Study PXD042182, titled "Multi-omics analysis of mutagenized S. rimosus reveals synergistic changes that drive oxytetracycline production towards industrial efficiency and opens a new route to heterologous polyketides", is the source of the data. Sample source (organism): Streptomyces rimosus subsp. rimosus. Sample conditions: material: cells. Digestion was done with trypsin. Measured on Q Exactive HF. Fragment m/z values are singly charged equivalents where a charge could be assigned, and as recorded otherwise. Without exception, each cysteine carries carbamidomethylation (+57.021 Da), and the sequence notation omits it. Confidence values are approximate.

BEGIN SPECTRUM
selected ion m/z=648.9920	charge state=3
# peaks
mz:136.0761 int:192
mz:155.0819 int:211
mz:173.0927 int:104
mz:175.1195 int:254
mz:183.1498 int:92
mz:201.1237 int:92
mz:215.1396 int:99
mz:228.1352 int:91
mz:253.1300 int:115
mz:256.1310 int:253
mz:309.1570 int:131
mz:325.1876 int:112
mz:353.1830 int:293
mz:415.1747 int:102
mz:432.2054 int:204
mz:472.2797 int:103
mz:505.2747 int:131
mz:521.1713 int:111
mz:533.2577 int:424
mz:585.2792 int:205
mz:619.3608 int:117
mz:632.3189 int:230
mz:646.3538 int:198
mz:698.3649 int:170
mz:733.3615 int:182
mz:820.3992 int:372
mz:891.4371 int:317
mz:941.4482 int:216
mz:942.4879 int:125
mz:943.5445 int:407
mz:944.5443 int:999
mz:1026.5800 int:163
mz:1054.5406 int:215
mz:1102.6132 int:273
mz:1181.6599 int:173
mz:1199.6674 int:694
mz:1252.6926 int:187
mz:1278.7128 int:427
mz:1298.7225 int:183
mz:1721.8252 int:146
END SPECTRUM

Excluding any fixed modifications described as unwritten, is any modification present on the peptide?
No modification to report.

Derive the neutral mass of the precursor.
Take the m/z, subtract 1.00728, multiply what remains by 3, and you get 1943.954 Da.

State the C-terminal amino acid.
Arginine, i.e. R.

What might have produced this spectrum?
GGHAYVINELASTVTPCR
Estimated confidence: 0.99
Not ruled out: none

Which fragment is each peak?
| m/z | ion |
|---|---|
| 820.3992 | y7 |
| 891.4371 | y8 |
| 175.1195 | y1 |
| 632.3189 | y5 |
| 941.4482 | b9 |
| 1054.5406 | b10 |
| 585.2792 | b6 |
| 432.2054 | y3 |
| 136.0761 | Imm-Y |
| 733.3615 | y6 |
| 698.3649 | b7 |
| 415.1747 | y3-NH3 |

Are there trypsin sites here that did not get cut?
There are none.

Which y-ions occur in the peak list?
y1, y3, y5, y6, y7 and y8.